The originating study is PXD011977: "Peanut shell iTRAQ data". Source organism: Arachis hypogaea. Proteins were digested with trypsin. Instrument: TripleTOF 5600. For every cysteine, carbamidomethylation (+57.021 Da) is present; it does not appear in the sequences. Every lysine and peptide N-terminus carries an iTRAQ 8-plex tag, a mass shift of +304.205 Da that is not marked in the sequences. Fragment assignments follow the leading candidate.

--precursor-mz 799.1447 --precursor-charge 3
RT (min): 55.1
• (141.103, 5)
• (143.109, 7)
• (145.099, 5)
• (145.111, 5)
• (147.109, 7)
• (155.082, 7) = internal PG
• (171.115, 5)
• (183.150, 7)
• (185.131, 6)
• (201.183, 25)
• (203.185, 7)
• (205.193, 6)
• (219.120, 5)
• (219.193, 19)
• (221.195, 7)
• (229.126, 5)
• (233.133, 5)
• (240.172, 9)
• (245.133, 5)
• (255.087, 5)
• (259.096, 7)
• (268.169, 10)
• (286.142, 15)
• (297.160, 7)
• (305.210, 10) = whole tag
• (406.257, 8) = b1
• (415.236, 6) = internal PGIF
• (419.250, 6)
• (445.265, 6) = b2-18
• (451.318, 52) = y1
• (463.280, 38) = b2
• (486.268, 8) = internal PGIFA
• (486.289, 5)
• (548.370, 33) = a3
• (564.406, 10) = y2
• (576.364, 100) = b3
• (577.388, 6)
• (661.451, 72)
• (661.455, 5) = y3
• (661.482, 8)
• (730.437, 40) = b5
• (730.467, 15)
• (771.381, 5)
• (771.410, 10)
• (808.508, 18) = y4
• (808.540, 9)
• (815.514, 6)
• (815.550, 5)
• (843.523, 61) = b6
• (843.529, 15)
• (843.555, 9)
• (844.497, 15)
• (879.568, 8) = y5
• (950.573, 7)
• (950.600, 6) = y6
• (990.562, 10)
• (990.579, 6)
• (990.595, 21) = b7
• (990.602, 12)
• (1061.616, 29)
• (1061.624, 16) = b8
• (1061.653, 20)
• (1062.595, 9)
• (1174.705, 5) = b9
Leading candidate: TGIPGIFAIGDVAAFPLK
Match probability: 99%
Lower-ranked matches: nothing close
Chemical formula: C100[13C]14H183N25[15N]2O28; Precursor mass error: -0.6 ppm; Intensity explained: 50%; Bond coverage: 14 of 17; From protein: monodehydroascorbate reductase (NADH) (Ahy_B03g064228, A0A444ZZ66); Protein positions: 341-358; Species: Arachis hypogaea